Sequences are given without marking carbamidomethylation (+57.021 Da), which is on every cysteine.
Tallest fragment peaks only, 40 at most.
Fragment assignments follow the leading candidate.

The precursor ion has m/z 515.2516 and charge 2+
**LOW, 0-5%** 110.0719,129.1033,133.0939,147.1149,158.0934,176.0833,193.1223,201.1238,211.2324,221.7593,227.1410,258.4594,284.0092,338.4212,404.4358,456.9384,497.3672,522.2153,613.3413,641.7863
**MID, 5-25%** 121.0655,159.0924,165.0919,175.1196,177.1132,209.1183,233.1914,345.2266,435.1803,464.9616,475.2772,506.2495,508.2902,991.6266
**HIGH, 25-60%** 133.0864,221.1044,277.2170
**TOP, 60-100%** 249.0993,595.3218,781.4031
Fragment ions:
- y1+, 175.12
- y3+, 345.23
- y4+, 508.29
- y5+, 595.32
- y6+, 781.40
- b2+, 249.10
- b3+, 435.18
- b4+, 522.22
- y1-NH3+, 158.09
- a2+, 221.10
- precursor-H2O++, 506.25
- imm(H), 110.07
- imm(W), 159.09
First choice: (-17.03)-QHWSYGLR
P(correct): 0.99
Alternative assignments: none
Modified residues: cyclisation to pyroglutamate on the N-terminus; Calculated mass: 1028.4828 Da; Error: +5.7 ppm; Explained intensity: 65%; Protein match: Progonadoliberin-1 (GNRH1, P01148); Taxon: Homo sapiens; Measured neutral mass: 1028.489 Da; Stretches of unproven order: Q1-H2, G6-L7

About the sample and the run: Taxonomy: Homo sapiens. The fragments were produced by HCD.